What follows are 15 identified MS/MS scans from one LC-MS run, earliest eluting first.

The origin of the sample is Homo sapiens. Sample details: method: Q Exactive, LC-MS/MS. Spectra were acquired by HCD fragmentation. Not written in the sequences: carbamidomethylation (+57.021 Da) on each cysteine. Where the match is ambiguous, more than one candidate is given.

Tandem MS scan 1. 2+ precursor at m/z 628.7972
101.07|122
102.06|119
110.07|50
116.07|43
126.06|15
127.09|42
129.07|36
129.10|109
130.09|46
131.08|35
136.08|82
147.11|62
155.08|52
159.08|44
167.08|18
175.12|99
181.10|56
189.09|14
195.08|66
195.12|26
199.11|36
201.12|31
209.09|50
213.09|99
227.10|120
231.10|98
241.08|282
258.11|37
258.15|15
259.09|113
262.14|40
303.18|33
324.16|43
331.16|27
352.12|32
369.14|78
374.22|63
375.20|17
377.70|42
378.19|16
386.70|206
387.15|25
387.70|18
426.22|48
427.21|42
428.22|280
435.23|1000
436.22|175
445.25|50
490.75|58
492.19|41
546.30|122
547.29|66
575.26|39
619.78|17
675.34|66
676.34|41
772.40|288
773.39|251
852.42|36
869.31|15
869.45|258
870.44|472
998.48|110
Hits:
1. EEQ(deam)PPETAAQR	90%
2. EEQPPETAAQR as its M+1 isotope	10%
Chemical formula: C51H81N15O22
Interpreted peaks, taking the likeliest candidate:
| m/z | ion |
|---|---|
| 175.12 | y1 |
| 303.18 | y2 |
| 374.22 | y3 |
| 445.25 | y4 |
| 546.30 | y5 |
| 675.34 | y6 |
| 772.40 | y7 |
| 386.70 | y7++ |
| 869.45 | y8 |
| 435.23 | y8++ |
| 259.09 | b2 |
| 377.70 | y7-H2O++ |
| 378.19 | y7-NH3++ |
| 852.42 | y8-NH3 |
| 426.22 | y8-H2O++ |
| 490.75 | y9-H2O++ |
| 241.08 | b2-H2O |
| 102.06 | a1 |
| 231.10 | a2 |
| 195.12 | PP internal |
| 199.11 | Q(deam)P-CO internal |
| 227.10 | Q(deam)P internal |
| 324.16 | Q(deam)PP internal |
| 101.07 | imm(Q) |

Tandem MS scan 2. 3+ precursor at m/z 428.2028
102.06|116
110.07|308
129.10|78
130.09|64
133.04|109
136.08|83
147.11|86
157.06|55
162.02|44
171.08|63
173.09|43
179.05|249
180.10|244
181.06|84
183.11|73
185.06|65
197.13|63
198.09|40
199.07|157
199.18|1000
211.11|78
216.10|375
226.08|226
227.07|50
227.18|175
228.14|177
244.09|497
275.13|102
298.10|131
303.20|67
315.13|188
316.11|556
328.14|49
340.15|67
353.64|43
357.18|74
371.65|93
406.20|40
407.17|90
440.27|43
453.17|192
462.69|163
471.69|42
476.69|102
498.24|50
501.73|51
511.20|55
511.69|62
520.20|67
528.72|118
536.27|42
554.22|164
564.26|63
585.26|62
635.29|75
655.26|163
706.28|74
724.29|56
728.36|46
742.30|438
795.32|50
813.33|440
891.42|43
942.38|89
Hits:
1. LLNEASTTHHC	99%
Chemical formula: C52H83N17O19S
Interpreted peaks:
| m/z | ion |
|---|---|
| 179.05 | y1 |
| 316.11 | y2 |
| 453.17 | y3 |
| 554.22 | y4 |
| 655.26 | y5 |
| 328.14 | y5++ |
| 742.30 | y6 |
| 371.65 | y6++ |
| 813.33 | y7 |
| 407.17 | y7++ |
| 942.38 | y8 |
| 471.69 | y8++ |
| 528.72 | y9++ |
| 585.26 | y10++ |
| 227.18 | b2 |
| 724.29 | y6-H2O |
| 795.32 | y7-H2O |
| 462.69 | y8-H2O++ |
| 520.20 | y9-NH3++ |
| 199.18 | a2 |
| 216.10 | NE-CO internal |
| 226.08 | NE-H2O internal |
| 228.14 | LN internal |
| 244.09 | NE internal |
| 275.13 | HH internal |
| 315.13 | NEA internal |
| 357.18 | LNE internal |
| 102.06 | imm(E) |
| 110.07 | imm(H) |
| 133.04 | imm(C(cam)) |

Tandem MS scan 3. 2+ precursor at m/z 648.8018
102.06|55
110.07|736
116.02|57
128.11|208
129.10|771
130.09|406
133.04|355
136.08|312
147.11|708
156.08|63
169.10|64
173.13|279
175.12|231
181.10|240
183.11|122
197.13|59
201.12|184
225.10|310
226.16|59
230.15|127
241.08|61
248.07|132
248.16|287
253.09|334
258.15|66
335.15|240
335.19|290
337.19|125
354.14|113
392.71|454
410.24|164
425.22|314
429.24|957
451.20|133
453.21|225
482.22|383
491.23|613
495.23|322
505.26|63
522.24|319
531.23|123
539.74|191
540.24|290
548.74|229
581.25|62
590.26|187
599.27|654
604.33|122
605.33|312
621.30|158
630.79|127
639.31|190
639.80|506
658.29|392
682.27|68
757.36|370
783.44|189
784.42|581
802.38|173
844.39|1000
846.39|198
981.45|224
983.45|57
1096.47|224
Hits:
1. VTN(deam)HSVYCSTK	99%
Chemical formula: C54H85N15O20S
Interpreted peaks:
| m/z | ion |
|---|---|
| 147.11 | y1 |
| 248.16 | y2 |
| 335.19 | y3 |
| 495.23 | y4 |
| 658.29 | y5 |
| 757.36 | y6 |
| 844.39 | y7 |
| 981.45 | y8 |
| 491.23 | y8++ |
| 1096.47 | y9 |
| 548.74 | y9++ |
| 599.27 | y10++ |
| 201.12 | b2 |
| 453.21 | b4 |
| 540.24 | b5 |
| 639.31 | b6 |
| 802.38 | b7 |
| 129.10 | y1-H2O |
| 130.09 | y1-NH3 |
| 230.15 | y2-H2O |
| 482.22 | y8-H2O++ |
| 539.74 | y9-H2O++ |
| 590.26 | y10-H2O++ |
| 183.11 | b2-H2O |
| 522.24 | b5-H2O |
| 621.30 | b6-H2O |
| 173.13 | a2 |
| 425.22 | a4 |
| 639.80 | precursor-H2O++ |
| 225.10 | HS internal |
| 248.07 | CS internal |
| 253.09 | N(deam)H internal |
| 354.14 | TN(deam)H internal |
| 110.07 | imm(H) |
| 133.04 | imm(C(cam)) |
| 136.08 | imm(Y) |

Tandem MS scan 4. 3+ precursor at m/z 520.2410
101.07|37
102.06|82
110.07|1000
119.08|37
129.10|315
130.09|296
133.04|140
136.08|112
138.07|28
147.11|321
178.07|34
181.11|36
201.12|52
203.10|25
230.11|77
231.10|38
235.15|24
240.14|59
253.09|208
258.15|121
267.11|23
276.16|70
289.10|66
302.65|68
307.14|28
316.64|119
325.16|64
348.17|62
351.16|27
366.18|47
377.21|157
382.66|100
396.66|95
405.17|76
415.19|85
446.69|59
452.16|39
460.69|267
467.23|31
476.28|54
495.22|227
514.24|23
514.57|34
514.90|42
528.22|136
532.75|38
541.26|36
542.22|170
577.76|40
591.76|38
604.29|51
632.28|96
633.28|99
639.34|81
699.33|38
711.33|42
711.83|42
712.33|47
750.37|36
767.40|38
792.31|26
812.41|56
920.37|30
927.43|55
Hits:
1. HDLEHCQYVTEK	99%
Chemical formula: C66H99N19O23S
Interpreted peaks:
| m/z | ion |
|---|---|
| 147.11 | y1 |
| 276.16 | y2 |
| 377.21 | y3 |
| 476.28 | y4 |
| 639.34 | y5 |
| 767.40 | y6 |
| 927.43 | y7 |
| 532.75 | y8++ |
| 711.33 | y11++ |
| 253.09 | b2 |
| 366.18 | b3 |
| 495.22 | b4 |
| 632.28 | b5 |
| 316.64 | b5++ |
| 792.31 | b6 |
| 396.66 | b6++ |
| 920.37 | b7 |
| 460.69 | b7++ |
| 542.22 | b8++ |
| 591.76 | b9++ |
| 129.10 | y1-H2O |
| 130.09 | y1-NH3 |
| 258.15 | y2-H2O |
| 750.37 | y6-NH3 |
| 348.17 | b3-H2O |
| 633.28 | b10-H2O++ |
| 467.23 | a4 |
| 604.29 | a5 |
| 514.24 | precursor-H2O+++ |
| 514.57 | precursor-NH3+++ |
| 201.12 | VT internal |
| 203.10 | TE-CO internal |
| 231.10 | TE internal |
| 267.11 | EH internal |
| 289.10 | CQ internal |
| 452.16 | CQY internal |
| 101.07 | imm(Q) |
| 102.06 | imm(E) |
| 110.07 | imm(H) |
| 133.04 | imm(C(cam)) |
| 136.08 | imm(Y) |
| 514.90 | precursor-NH3+++ M+1 |
| 711.83 | y11++ M+1 |
| 712.33 | y11++ M+2 |

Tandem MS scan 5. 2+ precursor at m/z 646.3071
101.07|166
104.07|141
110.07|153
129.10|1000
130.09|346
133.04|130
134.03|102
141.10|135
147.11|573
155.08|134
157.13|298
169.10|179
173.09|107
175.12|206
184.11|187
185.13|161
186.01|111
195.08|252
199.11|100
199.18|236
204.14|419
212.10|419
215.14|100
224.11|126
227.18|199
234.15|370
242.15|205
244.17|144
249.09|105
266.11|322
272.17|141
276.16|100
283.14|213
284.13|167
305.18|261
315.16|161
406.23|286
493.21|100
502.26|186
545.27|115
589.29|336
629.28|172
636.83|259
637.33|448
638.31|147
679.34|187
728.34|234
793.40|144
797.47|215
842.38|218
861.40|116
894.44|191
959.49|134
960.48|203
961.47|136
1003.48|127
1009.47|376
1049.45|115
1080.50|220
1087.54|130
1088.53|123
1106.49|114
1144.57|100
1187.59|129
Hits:
1. NPAN(deam)TNCLTASK	99%
Chemical formula: C51H86N16O21S
Interpreted peaks:
| m/z | ion |
|---|---|
| 147.11 | y1 |
| 234.15 | y2 |
| 305.18 | y3 |
| 406.23 | y4 |
| 679.34 | y6 |
| 793.40 | y7 |
| 894.44 | y8 |
| 1009.47 | y9 |
| 1080.50 | y10 |
| 589.29 | y11++ |
| 212.10 | b2 |
| 283.14 | b3 |
| 129.10 | y1-H2O |
| 130.09 | y1-NH3 |
| 195.08 | b2-NH3 |
| 266.11 | b3-NH3 |
| 184.11 | a2 |
| 284.13 | PAN(deam) internal |
| 133.04 | imm(C(cam)) |

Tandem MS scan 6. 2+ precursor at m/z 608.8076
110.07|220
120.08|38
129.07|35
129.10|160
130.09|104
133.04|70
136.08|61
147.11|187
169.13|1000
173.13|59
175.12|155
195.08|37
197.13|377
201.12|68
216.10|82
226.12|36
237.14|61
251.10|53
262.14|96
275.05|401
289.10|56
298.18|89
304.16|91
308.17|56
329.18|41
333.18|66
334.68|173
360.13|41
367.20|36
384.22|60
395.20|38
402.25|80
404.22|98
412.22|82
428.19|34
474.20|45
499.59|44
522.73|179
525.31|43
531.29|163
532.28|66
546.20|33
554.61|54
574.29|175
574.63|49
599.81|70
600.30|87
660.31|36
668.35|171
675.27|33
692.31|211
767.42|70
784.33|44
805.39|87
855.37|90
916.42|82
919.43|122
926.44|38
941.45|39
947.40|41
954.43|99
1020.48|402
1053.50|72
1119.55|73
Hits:
1. PVTNICQAADK	99%
Chemical formula: C50H85N15O18S
Interpreted peaks:
| m/z | ion |
|---|---|
| 147.11 | y1 |
| 262.14 | y2 |
| 333.18 | y3 |
| 404.22 | y4 |
| 532.28 | y5 |
| 692.31 | y6 |
| 805.39 | y7 |
| 919.43 | y8 |
| 1020.48 | y9 |
| 1119.55 | y10 |
| 197.13 | b2 |
| 298.18 | b3 |
| 412.22 | b4 |
| 525.31 | b5 |
| 129.10 | y1-H2O |
| 130.09 | y1-NH3 |
| 675.27 | y6-NH3 |
| 395.20 | b4-NH3 |
| 169.13 | a2 |
| 599.81 | precursor-H2O++ |
| 173.13 | VT-CO internal |
| 201.12 | VT internal |
| 216.10 | TN internal |
| 289.10 | CQ internal |
| 329.18 | TNI internal |
| 360.13 | CQA internal |
| 133.04 | imm(C(cam)) |
| 600.30 | precursor-H2O++ M+1 |

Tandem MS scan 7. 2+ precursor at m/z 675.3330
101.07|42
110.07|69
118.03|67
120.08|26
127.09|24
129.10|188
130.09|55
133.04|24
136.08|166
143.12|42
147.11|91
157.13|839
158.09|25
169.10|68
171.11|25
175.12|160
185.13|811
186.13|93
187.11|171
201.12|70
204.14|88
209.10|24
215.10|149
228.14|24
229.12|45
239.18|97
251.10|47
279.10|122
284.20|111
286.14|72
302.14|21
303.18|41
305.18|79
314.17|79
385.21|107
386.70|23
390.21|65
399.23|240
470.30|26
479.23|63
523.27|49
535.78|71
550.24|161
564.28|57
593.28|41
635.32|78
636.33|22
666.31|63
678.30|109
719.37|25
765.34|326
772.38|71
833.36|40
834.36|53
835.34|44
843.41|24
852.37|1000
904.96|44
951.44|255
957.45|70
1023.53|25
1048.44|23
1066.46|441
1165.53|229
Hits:
1. AIVN(deam)VSSQCSQR	99%
Chemical formula: C53H92N18O21S
Interpreted peaks:
| m/z | ion |
|---|---|
| 175.12 | y1 |
| 303.18 | y2 |
| 390.21 | y3 |
| 550.24 | y4 |
| 678.30 | y5 |
| 765.34 | y6 |
| 852.37 | y7 |
| 951.44 | y8 |
| 1066.46 | y9 |
| 1165.53 | y10 |
| 185.13 | b2 |
| 284.20 | b3 |
| 399.23 | b4 |
| 158.09 | y1-NH3 |
| 834.36 | y7-H2O |
| 835.34 | y7-NH3 |
| 157.13 | a2 |
| 169.10 | VS-H2O internal |
| 187.11 | VS internal |
| 215.10 | VN(deam) internal |
| 302.14 | N(deam)VS internal |
| 314.17 | VN(deam)V internal |
| 101.07 | imm(Q) |
| 133.04 | imm(C(cam)) |

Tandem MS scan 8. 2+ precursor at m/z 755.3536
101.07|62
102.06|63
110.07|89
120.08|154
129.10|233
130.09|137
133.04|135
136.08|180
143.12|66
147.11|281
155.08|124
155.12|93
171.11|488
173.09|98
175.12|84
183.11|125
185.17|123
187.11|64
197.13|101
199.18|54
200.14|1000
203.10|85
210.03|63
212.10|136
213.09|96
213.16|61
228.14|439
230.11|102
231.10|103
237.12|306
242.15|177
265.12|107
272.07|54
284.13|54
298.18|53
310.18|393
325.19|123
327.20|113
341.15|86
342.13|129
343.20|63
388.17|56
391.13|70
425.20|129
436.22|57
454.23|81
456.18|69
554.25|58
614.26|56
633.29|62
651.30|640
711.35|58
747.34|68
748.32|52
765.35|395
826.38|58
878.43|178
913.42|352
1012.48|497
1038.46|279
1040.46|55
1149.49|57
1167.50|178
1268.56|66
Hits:
1. LGATECINPQ(deam)DYK	99%
Chemical formula: C64H100N16O24S
Interpreted peaks:
| m/z | ion |
|---|---|
| 147.11 | y1 |
| 310.18 | y2 |
| 425.20 | y3 |
| 554.25 | y4 |
| 651.30 | y5 |
| 765.35 | y6 |
| 878.43 | y7 |
| 1038.46 | y8 |
| 1167.50 | y9 |
| 1268.56 | y10 |
| 171.11 | b2 |
| 242.15 | b3 |
| 343.20 | b4 |
| 129.10 | y1-H2O |
| 130.09 | y1-NH3 |
| 633.29 | y5-H2O |
| 748.32 | y6-NH3 |
| 1149.49 | y9-H2O |
| 325.19 | b4-H2O |
| 454.23 | b5-H2O |
| 614.26 | b6-H2O |
| 143.12 | a2 |
| 155.08 | AT-H2O internal |
| 173.09 | AT internal |
| 200.14 | IN-CO internal |
| 203.10 | TE-CO internal |
| 212.10 | NP internal |
| 213.09 | TE-H2O internal |
| 228.14 | IN internal |
| 230.11 | GAT internal |
| 231.10 | TE internal |
| 341.15 | NPQ(deam) internal |
| 342.13 | PQ(deam)D internal |
| 388.17 | CIN internal |
| 391.13 | TEC internal |
| 456.18 | NPQ(deam)D internal |
| 102.06 | imm(E) |
| 133.04 | imm(C(cam)) |
| 136.08 | imm(Y) |

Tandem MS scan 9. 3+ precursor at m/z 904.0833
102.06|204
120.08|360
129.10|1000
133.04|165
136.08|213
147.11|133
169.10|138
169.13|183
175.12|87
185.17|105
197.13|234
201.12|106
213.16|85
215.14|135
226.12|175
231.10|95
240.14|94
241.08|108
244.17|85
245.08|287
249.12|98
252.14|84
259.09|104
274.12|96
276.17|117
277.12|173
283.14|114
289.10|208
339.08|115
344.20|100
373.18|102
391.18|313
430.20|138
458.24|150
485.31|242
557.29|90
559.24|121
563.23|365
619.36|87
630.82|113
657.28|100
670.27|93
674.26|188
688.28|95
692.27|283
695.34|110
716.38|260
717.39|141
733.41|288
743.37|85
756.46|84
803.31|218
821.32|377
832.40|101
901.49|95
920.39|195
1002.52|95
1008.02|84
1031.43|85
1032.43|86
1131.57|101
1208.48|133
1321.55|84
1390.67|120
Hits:
1. KFPVFNPATEEELCQVEEGDKED	99%
Chemical formula: C117H176N28O44S
Interpreted peaks:
| m/z | ion |
|---|---|
| 391.18 | y3 |
| 563.23 | y5 |
| 692.27 | y6 |
| 821.32 | y7 |
| 920.39 | y8 |
| 1208.48 | y10 |
| 1321.55 | y11 |
| 276.17 | b2 |
| 619.36 | b5 |
| 733.41 | b6 |
| 901.49 | b8 |
| 1131.57 | b10 |
| 630.82 | b11++ |
| 695.34 | b12++ |
| 245.08 | y2-H2O |
| 674.26 | y6-H2O |
| 803.31 | y7-H2O |
| 1031.43 | y9-NH3 |
| 716.38 | b6-NH3 |
| 557.29 | b10-H2O++ |
| 743.37 | b13-NH3++ |
| 169.10 | PA internal |
| 169.13 | PV-CO internal |
| 197.13 | PV internal |
| 231.10 | TE internal |
| 241.08 | EE-H2O internal |
| 259.09 | EE internal |
| 274.12 | LC internal |
| 283.14 | NPA internal |
| 289.10 | CQ internal |
| 344.20 | FPV internal |
| 430.20 | EGDK internal |
| 458.24 | PVFN internal |
| 657.28 | PATEEE internal |
| 102.06 | imm(E) |
| 120.08 | imm(F) |
| 133.04 | imm(C(cam)) |
| 1032.43 | y9-NH3 M+1 |

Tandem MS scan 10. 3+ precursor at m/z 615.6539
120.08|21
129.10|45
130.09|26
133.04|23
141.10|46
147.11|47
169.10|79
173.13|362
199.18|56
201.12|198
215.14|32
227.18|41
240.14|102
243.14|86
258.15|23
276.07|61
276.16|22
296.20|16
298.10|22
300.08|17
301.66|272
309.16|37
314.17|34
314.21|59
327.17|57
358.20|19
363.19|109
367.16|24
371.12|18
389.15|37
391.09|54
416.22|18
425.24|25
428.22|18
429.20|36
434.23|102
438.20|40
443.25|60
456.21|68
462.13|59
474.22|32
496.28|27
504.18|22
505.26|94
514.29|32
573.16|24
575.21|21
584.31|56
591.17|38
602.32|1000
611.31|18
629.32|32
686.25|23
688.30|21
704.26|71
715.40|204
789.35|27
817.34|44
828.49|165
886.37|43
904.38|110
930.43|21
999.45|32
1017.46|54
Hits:
1. SILEADCDILIPAASEK	99%
Chemical formula: C79H133N19O29S
Interpreted peaks:
| m/z | ion |
|---|---|
| 147.11 | y1 |
| 276.16 | y2 |
| 363.19 | y3 |
| 434.23 | y4 |
| 505.26 | y5 |
| 602.32 | y6 |
| 301.66 | y6++ |
| 715.40 | y7 |
| 358.20 | y7++ |
| 828.49 | y8 |
| 201.12 | b2 |
| 314.21 | b3 |
| 443.25 | b4 |
| 514.29 | b5 |
| 629.32 | b6 |
| 789.35 | b7 |
| 904.38 | b8 |
| 1017.46 | b9 |
| 129.10 | y1-H2O |
| 130.09 | y1-NH3 |
| 258.15 | y2-H2O |
| 416.22 | y4-H2O |
| 584.31 | y6-H2O |
| 296.20 | b3-H2O |
| 425.24 | b4-H2O |
| 496.28 | b5-H2O |
| 611.31 | b6-H2O |
| 886.37 | b8-H2O |
| 999.45 | b9-H2O |
| 173.13 | a2 |
| 141.10 | PA-CO internal |
| 169.10 | PA internal |
| 199.18 | IL-CO internal |
| 215.14 | LE-CO internal |
| 227.18 | IL internal |
| 240.14 | PAA internal |
| 243.14 | LE internal |
| 276.07 | DC internal |
| 314.17 | LEA internal |
| 327.17 | PAAS internal |
| 389.15 | CDI internal |
| 391.09 | DCD internal |
| 429.20 | LEAD internal |
| 456.21 | PAASE internal |
| 462.13 | ADCD internal |
| 504.18 | DCDI internal |
| 133.04 | imm(C(cam)) |

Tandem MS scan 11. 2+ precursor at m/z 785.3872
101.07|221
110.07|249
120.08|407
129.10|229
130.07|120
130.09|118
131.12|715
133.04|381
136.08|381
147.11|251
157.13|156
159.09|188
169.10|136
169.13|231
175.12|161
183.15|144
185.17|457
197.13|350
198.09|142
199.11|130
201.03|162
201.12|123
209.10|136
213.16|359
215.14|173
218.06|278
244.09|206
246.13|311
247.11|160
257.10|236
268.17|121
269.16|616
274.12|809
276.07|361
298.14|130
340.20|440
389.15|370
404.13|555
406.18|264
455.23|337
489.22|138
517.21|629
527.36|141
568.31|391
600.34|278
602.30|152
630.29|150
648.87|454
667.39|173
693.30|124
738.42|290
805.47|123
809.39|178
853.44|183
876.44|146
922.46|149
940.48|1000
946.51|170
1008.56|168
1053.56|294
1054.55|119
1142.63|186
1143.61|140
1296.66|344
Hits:
1. ICDQISDAVLDAHL	99%
Chemical formula: C66H108N18O24S
Interpreted peaks:
| m/z | ion |
|---|---|
| 269.16 | y2 |
| 340.20 | y3 |
| 455.23 | y4 |
| 568.31 | y5 |
| 667.39 | y6 |
| 738.42 | y7 |
| 853.44 | y8 |
| 940.48 | y9 |
| 1053.56 | y10 |
| 1296.66 | y12 |
| 274.12 | b2 |
| 389.15 | b3 |
| 517.21 | b4 |
| 630.29 | b5 |
| 922.46 | y9-H2O |
| 246.13 | a2 |
| 489.22 | a4 |
| 602.30 | a5 |
| 404.13 | CDQ internal |
| 101.07 | imm(Q) |
| 110.07 | imm(H) |
| 133.04 | imm(C(cam)) |

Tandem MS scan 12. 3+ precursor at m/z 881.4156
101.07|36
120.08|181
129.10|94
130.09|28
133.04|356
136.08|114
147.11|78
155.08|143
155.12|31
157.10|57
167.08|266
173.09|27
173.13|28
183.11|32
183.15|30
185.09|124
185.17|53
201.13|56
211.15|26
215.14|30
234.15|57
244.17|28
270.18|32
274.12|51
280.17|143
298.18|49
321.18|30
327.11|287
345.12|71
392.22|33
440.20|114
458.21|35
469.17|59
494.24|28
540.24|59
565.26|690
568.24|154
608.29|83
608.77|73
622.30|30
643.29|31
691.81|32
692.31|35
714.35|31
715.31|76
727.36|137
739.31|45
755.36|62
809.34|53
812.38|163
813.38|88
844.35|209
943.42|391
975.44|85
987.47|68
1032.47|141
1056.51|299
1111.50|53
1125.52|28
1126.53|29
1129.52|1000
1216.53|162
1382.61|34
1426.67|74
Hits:
1. SDEHVFEVICPSIPGYGFSEASSK	99%
Chemical formula: C117H172N28O40S
Interpreted peaks:
| m/z | ion |
|---|---|
| 147.11 | y1 |
| 234.15 | y2 |
| 321.18 | y3 |
| 392.22 | y4 |
| 608.29 | y6 |
| 755.36 | y7 |
| 812.38 | y8 |
| 975.44 | y9 |
| 1032.47 | y10 |
| 1129.52 | y11 |
| 565.26 | y11++ |
| 1426.67 | y14 |
| 469.17 | b4 |
| 568.24 | b5 |
| 715.31 | b6 |
| 844.35 | b7 |
| 943.42 | b8 |
| 1056.51 | b9 |
| 1216.53 | b10 |
| 608.77 | b10++ |
| 129.10 | y1-H2O |
| 130.09 | y1-NH3 |
| 1111.50 | y11-H2O |
| 1382.61 | b12-H2O |
| 691.81 | b12-H2O++ |
| 155.08 | PG internal |
| 157.10 | PS-CO internal |
| 167.08 | PS-H2O internal |
| 173.13 | SI-CO internal |
| 183.11 | SI-H2O internal |
| 183.15 | IP-CO internal |
| 185.09 | PS internal |
| 201.13 | SI internal |
| 211.15 | IP internal |
| 274.12 | IC internal |
| 280.17 | PSI-H2O internal |
| 298.18 | PSI internal |
| 327.11 | CPS-H2O internal |
| 345.12 | CPS internal |
| 120.08 | imm(F) |
| 133.04 | imm(C(cam)) |
| 136.08 | imm(Y) |
| 692.31 | b12-H2O++ M+1 |

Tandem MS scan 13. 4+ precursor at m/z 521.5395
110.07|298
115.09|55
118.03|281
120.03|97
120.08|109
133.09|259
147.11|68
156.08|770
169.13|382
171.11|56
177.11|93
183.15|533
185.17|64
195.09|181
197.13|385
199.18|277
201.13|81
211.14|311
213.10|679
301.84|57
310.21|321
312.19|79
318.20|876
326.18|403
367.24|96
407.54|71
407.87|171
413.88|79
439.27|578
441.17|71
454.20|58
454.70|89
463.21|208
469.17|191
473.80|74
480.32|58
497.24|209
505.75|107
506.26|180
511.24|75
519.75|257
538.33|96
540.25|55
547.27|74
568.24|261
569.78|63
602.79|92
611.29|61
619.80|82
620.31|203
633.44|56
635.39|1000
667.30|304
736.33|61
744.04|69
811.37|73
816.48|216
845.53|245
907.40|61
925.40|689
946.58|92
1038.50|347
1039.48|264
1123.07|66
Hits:
1. TDDHVVSGNLVTPLPVILGH	99%
Chemical formula: C93H151N25O29
Interpreted peaks:
| m/z | ion |
|---|---|
| 156.08 | y1 |
| 213.10 | y2 |
| 326.18 | y3 |
| 439.27 | y4 |
| 538.33 | y5 |
| 635.39 | y6 |
| 318.20 | y6++ |
| 845.53 | y8 |
| 946.58 | y9 |
| 473.80 | y9++ |
| 469.17 | b4 |
| 568.24 | b5 |
| 667.30 | b6 |
| 811.37 | b8 |
| 925.40 | b9 |
| 463.21 | b9++ |
| 1038.50 | b10 |
| 519.75 | b10++ |
| 195.09 | y2-H2O |
| 736.33 | b7-H2O |
| 907.40 | b9-H2O |
| 454.20 | b9-H2O++ |
| 454.70 | b9-NH3++ |
| 511.24 | b10-NH3++ |
| 611.29 | b12-NH3++ |
| 441.17 | a4 |
| 540.25 | a5 |
| 169.13 | PV-CO internal |
| 171.11 | LG internal |
| 183.15 | PL-CO internal |
| 197.13 | PV internal |
| 201.13 | VT internal |
| 211.14 | PL internal |
| 310.21 | LPV internal |
| 312.19 | TPL internal |
| 480.32 | PVILG internal |
| 633.44 | PLPVIL internal |
| 110.07 | imm(H) |

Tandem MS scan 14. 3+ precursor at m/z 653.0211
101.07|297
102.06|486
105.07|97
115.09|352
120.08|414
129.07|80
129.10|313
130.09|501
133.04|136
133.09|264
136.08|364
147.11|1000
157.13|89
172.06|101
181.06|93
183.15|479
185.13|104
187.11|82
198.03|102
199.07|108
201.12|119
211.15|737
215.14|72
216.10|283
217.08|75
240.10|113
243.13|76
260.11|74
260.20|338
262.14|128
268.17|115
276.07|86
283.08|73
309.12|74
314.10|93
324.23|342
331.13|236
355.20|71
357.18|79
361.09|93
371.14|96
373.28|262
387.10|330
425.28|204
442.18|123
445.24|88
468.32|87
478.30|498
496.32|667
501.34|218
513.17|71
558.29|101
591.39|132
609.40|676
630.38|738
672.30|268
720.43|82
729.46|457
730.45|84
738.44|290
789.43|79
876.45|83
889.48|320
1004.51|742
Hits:
1. PLLTALESQDCVEQLLK	99%
Chemical formula: C85H145N21O29S
Interpreted peaks:
| m/z | ion |
|---|---|
| 147.11 | y1 |
| 260.20 | y2 |
| 373.28 | y3 |
| 501.34 | y4 |
| 630.38 | y5 |
| 729.46 | y6 |
| 889.48 | y7 |
| 445.24 | y7++ |
| 1004.51 | y8 |
| 211.15 | b2 |
| 324.23 | b3 |
| 425.28 | b4 |
| 496.32 | b5 |
| 609.40 | b6 |
| 738.44 | b7 |
| 129.10 | y1-H2O |
| 130.09 | y1-NH3 |
| 478.30 | b5-H2O |
| 591.39 | b6-H2O |
| 720.43 | b7-H2O |
| 183.15 | a2 |
| 157.13 | AL-CO internal |
| 185.13 | AL internal |
| 199.07 | ES-H2O internal |
| 215.14 | LT internal |
| 216.10 | SQ internal |
| 217.08 | ES internal |
| 243.13 | LE internal |
| 260.11 | CV internal |
| 276.07 | DC internal |
| 331.13 | SQD internal |
| 357.18 | VEQ internal |
| 101.07 | imm(Q) |
| 102.06 | imm(E) |
| 133.04 | imm(C(cam)) |

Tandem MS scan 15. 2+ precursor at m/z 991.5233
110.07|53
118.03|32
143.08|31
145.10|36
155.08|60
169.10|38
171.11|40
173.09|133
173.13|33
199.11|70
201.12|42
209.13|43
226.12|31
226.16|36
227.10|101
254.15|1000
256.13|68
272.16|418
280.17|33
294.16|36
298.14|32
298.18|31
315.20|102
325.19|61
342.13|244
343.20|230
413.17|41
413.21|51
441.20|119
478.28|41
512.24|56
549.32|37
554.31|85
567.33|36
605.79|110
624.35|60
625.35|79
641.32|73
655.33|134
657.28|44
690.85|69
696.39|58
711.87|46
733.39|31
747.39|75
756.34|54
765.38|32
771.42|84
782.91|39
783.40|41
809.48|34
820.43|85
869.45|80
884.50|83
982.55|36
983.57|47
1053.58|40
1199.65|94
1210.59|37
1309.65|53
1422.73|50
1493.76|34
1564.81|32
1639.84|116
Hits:
1. ATVAPEDVSEVIFGHVLAAG	90%
Chemical formula: C89H140N22O29
Interpreted peaks:
| m/z | ion |
|---|---|
| 567.33 | y6 |
| 624.35 | y7 |
| 771.42 | y8 |
| 884.50 | y9 |
| 983.57 | y10 |
| 1199.65 | y12 |
| 1639.84 | y16 |
| 820.43 | y16++ |
| 173.09 | b2 |
| 272.16 | b3 |
| 343.20 | b4 |
| 155.08 | b2-H2O |
| 254.15 | b3-H2O |
| 325.19 | b4-H2O |
| 765.38 | b8-H2O |
| 145.10 | a2 |
| 315.20 | a4 |
| 143.08 | AA internal |
| 169.10 | AP internal |
| 171.11 | VA internal |
| 173.13 | TV-CO internal |
| 199.11 | PE-CO internal |
| 201.12 | TV internal |
| 227.10 | PE internal |
| 294.16 | GHV internal |
| 298.14 | APE internal |
| 342.13 | PED internal |
| 413.17 | APED internal |
| 441.20 | PEDV internal |
| 657.28 | PEDVSE internal |
| 110.07 | imm(H) |